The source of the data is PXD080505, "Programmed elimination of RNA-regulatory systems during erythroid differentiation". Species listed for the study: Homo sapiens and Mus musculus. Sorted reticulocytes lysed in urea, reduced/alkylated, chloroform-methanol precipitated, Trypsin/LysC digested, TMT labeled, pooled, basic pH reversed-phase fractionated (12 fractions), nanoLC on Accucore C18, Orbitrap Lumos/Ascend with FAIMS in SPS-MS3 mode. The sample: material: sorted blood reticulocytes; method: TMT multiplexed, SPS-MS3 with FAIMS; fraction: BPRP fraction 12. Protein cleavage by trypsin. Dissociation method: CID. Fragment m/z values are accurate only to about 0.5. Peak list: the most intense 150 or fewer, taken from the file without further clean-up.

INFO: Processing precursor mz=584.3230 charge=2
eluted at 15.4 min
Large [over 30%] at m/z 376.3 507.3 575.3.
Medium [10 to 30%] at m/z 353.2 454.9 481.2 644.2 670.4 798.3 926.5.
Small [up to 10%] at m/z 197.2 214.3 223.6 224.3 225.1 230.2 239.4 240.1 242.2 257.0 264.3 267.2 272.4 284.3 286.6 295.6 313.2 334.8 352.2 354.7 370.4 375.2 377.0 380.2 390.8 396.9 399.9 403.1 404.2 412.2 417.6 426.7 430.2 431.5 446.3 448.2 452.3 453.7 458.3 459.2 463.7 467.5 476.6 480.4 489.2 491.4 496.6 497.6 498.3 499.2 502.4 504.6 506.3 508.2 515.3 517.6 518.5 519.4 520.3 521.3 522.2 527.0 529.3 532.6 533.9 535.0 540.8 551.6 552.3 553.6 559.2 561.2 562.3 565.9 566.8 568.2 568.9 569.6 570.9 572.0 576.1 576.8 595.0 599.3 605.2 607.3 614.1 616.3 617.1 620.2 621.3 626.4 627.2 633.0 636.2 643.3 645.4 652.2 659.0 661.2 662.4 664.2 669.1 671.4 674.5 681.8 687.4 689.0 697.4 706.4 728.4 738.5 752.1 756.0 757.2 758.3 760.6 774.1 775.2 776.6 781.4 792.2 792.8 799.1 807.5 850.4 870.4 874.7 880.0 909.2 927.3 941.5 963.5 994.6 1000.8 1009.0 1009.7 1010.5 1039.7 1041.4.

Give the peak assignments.
y1 (376.3), y2 (507.3), y3 (670.4), y4 (798.3), y5 (926.5), y5(2+) (463.7), b2 (242.2), b3 (370.4), b5 (661.2), b3-NH3 (353.2), b4-NH3 (481.2), b5-NH3 (644.2), a2 (214.3), p-H2O(2+) (575.3), y2 M+1 (508.2), b5-NH3 M+1 (645.4), b5 M+1 (662.4), y3 M+1 (671.4), y5 M+1 (927.3)

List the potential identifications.
* QIQQYMK(tmt) | 0.98

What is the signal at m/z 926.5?
What appears at m/z 926.5 is y5, namely the last 5 residues (QQYMK), charge 1+.

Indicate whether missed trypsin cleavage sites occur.
No site was missed.

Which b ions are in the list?
b2, b3 and b5.